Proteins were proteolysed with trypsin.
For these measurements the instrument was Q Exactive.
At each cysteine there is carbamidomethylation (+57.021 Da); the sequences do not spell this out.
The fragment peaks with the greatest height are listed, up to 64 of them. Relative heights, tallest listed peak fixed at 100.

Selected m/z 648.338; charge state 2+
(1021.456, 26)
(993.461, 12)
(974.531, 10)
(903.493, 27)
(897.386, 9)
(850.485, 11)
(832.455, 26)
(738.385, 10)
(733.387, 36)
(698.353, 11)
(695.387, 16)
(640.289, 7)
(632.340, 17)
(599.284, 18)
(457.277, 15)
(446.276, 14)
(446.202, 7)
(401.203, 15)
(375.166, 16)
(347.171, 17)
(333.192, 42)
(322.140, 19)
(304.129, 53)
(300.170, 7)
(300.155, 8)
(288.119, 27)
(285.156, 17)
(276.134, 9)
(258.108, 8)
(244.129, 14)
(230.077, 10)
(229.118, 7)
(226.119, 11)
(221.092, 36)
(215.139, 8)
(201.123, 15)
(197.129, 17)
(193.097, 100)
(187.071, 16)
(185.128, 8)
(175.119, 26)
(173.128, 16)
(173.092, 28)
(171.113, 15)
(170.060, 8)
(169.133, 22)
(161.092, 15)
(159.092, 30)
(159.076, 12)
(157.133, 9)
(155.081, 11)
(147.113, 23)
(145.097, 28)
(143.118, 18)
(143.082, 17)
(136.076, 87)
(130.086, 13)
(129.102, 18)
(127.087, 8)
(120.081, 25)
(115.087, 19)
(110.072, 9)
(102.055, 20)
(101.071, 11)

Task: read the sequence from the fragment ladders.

The precursor has m/z 648.338 and charge 2+, which gives a neutral mass of 1294.661 Da.

y-ion ladder, read starting at the C-terminus, from H2O plus a proton (19.018):
y1 147.113: +128.095 = K
y2 333.192: +186.079 = W
y3 446.276: +113.084 = L/I
y ion 632.340: +186.064 = a gap (could be W, or A + D, or E + G, in either order)
y ion 733.387: +101.047 = T
y ion 832.455: +99.068 = V
y ion 903.493: +71.038 = A
y ion 974.531: +71.038 = A
The gap from the last y ion to the whole peptide (MH+) is 321.14, which corresponds to unidentified residues

b series read N-terminus first; origin at a proton (1.007):
b2 221.092: +220.085 = a gap (could be G + Y, in either order)
b3 322.140: +101.048 = T

Sequence with mass gaps: <220.085>TAAVT<186.064>LWK. Any L could be I.

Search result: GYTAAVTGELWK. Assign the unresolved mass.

The gap of 220.085 is GY, calculated 220.085.
The gap of 186.064 is GE, calculated 186.064.
Total: 1294.656 Da calculated, 1294.661 Da from the precursor.

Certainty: confident
Marked peaks: 102.055 = immonium E, 115.087 = int(AA-CO), 129.102 = y1-H2O, 130.086 = y1-NH3, 136.076 = immonium Y, 143.082 = int(AA), 143.118 = int(AV-CO), 145.097 = int(TA-CO), 147.113 = y1, 155.081 = int(TA-H2O), 159.076 = int(TG), 159.092 = immonium W, 171.113 = int(AV), 173.092 = int(TA), 173.128 = int(VT-CO), 187.071 = int(GE), 193.097 = a2, 201.123 = int(VT), 221.092 = b2, 226.119 = int(TAA-H2O), 244.129 = int(TAA), 288.119 = int(TGE), 300.155 = int(GEL), 300.170 = int(LW), 304.129 = b3-H2O, 322.140 = b3, 333.192 = y2, 375.166 = b4-H2O, 401.203 = int(TGEL), 446.202 = b5-H2O, 446.276 = y3, 632.340 = y5, 733.387 = y6, 832.455 = y7, 903.493 = y8, 974.531 = y9